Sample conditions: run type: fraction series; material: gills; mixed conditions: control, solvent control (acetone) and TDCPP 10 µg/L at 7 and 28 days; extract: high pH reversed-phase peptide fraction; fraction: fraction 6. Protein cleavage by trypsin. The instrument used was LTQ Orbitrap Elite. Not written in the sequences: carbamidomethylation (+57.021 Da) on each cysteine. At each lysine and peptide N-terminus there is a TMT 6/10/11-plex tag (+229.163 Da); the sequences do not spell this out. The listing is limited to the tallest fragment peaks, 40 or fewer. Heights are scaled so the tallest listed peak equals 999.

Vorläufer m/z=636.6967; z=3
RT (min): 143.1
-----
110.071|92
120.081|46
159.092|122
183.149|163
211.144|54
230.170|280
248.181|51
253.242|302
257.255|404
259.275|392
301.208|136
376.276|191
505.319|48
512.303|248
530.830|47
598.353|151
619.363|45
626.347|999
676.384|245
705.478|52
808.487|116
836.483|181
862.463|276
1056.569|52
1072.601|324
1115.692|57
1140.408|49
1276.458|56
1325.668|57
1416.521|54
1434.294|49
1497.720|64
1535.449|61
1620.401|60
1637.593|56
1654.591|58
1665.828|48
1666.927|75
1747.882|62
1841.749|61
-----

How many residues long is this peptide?
13 residues in total.

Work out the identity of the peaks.
159.092 (imm(W)) | 183.149 (internal PL-CO) | 211.144 (internal PL) | 230.170 (tag ion) | 301.208 (b1) | 376.276 (y1) | 505.319 (y2) | 512.303 (b3) | 598.353 (a4) | 619.363 (y3) | 626.347 (b4) | 676.384 (y4) | 808.487 (a6) | 836.483 (b6) | 862.463 (y5) | 1072.601 (y7)

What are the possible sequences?
APNNPLPIWGNEK - very high